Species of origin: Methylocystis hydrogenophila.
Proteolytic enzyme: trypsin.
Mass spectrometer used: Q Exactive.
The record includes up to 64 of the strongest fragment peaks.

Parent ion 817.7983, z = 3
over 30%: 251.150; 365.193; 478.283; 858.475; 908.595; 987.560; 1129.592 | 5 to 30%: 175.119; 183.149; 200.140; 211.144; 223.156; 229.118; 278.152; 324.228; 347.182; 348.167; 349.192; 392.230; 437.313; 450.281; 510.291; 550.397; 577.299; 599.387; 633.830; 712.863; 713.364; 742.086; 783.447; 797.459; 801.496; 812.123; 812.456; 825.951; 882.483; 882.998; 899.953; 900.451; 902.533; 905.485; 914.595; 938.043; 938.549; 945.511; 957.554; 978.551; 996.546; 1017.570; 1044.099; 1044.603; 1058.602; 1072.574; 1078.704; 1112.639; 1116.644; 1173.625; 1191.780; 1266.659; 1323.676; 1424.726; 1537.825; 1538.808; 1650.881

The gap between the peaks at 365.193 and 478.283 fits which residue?
The step is 113.090; leucine or isoleucine (L/I) has residue mass 113.084 and matches it.

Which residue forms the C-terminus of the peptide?
It is lysine (K).

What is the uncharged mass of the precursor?
Taking the proton mass 1.00728 off the m/z and then multiplying by 3 gives 2450.373 Da.

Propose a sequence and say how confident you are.
NLHLPIIIITGHGDVPLAVEAMK [99%]

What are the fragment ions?
183.149 internal LP-CO
200.140 a2
211.144 internal LP
223.156 internal LH-CO
229.118 internal VE
251.150 internal LH
278.152 y2
324.228 internal LPI
347.182 b3-H2O
348.167 b3-NH3
349.192 y3
365.193 b3
437.313 internal LPII
450.281 a4
478.283 b4
510.291 internal PLAVE
550.397 internal PIIII
577.299 y5
633.830 y12^2
712.863 y14^2
713.364 y14^2+i
742.086 y21^3
797.459 b15^2
801.496 b7
812.123 precursor-NH3^3
812.456 precursor-NH3^3+i
825.951 y16^2
858.475 y8
882.483 y17^2
902.533 b17^2
914.595 b8
938.043 b18^2
938.549 b18^2+i
957.554 y9
978.551 y19-H2O^2
987.560 y19^2
1044.099 y20^2
1044.603 y20^2+i
1072.574 y10
1112.639 y21^2
1129.592 y11
1266.659 y12
1323.676 y13
1424.726 y14
1537.825 y15
1650.881 y16